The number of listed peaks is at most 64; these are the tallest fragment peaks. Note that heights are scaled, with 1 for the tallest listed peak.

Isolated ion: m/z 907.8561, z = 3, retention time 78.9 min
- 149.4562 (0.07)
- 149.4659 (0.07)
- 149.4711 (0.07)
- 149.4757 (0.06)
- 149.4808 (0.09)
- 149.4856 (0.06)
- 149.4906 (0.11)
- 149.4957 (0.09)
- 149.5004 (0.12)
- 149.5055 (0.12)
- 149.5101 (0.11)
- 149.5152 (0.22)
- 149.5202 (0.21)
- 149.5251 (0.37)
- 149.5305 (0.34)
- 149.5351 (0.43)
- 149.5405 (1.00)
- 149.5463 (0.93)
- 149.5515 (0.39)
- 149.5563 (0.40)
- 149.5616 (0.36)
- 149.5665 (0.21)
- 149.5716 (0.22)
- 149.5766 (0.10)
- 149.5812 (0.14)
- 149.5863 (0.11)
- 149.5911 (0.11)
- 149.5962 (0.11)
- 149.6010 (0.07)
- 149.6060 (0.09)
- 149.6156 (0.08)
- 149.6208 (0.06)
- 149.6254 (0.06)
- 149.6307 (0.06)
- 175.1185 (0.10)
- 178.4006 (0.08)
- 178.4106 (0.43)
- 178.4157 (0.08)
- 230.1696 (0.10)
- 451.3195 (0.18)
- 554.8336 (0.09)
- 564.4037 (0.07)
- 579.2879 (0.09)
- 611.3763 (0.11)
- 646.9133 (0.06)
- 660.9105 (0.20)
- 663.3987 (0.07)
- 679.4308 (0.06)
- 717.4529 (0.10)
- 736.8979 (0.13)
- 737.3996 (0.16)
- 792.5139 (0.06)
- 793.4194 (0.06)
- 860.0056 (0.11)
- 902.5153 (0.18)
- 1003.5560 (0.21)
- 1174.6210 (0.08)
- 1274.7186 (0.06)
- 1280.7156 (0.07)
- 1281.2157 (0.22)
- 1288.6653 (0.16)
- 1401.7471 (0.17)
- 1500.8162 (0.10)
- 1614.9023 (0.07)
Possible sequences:
1) (+304.21)-AENGK(+304.21)LVINGNPITIFQER - 0.90
Modified residues: a TMTpro tag on the N-terminus and a TMTpro tag on K5 | Calculated monoisotopic mass: 2720.5470 Da | Precursor mass error: -0.2 ppm | Share of listed intensity explained: 15% | Order taken from the database: A1-K5, G10-N11, P12-I13, T14-I15, F16-E18
Explained peaks: 175.12 is y1, 554.83 is b5^2, 579.29 is y4, 611.38 is b6^2, 660.91 is b7^2, 717.45 is b8^2, 793.42 is y6, 860.01 is b11^2, 1003.56 is y8, 1174.62 is y10, 1288.67 is y11, 1401.75 is y12, 1500.82 is y13

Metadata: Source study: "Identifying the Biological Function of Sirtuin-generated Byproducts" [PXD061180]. Source organism: Homo sapiens. Experimental condition: strain: HCT116; material: cell lysate; extract: soluble fraction after 48-58 °C heat gradient; multiplexed treatments: water control, O-acetyl-ADP-ribose, ADP-ribose, nicotinamide, NAD, AMP (1 mM each). The proteins had been digested by trypsin. The fragmentation method was HCD, and the measurements were made on Orbitrap Fusion Lumos.